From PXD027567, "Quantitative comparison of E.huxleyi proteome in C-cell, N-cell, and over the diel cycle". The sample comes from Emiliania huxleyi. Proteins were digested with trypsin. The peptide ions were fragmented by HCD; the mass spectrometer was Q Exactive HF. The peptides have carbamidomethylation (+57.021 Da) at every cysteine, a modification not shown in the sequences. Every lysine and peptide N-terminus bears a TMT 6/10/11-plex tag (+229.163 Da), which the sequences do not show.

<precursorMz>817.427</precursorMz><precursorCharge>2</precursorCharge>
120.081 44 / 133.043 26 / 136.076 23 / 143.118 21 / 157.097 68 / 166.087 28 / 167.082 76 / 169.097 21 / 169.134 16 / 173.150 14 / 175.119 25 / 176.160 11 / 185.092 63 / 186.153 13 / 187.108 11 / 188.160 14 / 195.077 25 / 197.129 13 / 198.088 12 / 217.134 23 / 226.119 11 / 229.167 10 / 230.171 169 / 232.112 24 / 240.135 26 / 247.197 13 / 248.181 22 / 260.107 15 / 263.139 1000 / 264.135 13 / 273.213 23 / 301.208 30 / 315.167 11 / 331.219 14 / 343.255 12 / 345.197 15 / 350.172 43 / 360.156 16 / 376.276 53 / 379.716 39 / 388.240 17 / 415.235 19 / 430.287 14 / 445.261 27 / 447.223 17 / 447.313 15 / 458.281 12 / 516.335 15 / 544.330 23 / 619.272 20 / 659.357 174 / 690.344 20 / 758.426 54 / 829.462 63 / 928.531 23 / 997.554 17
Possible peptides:
  ASGVDVAVCVPSPF	99%
Modified residues: only the fixed ones; Chemical formula: C70[13C]4H117N16[15N]O22S; Calculated mass: 1632.8384 Da; Matched intensity: 78%; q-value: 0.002; From protein: Triosephosphate isomerase (TIM, R1CNI7); Specificity: one end was not made by the enzyme
Peak assignments: 166.087 [y1] | 263.139 [y2] | 350.172 [y3] | 447.223 [y4] | 301.208 [b1] | 388.240 [b2] | 445.261 [b3] | 544.330 [b4] | 659.357 [b5] | 758.426 [b6] | 829.462 [b7] | 928.531 [b8] | 273.213 [a1] | 516.335 [a4] | 157.097 [int. GV] | 167.082 [int. PS-H2O] | 169.134 [int. VP-CO] | 185.092 [int. PS] | 197.129 [int. VP] | 232.112 [int. VC-CO] | 260.107 [int. VC] | 120.081 [Imm-F] | 133.043 [Imm-C(cam)] | 230.171 [tag ion]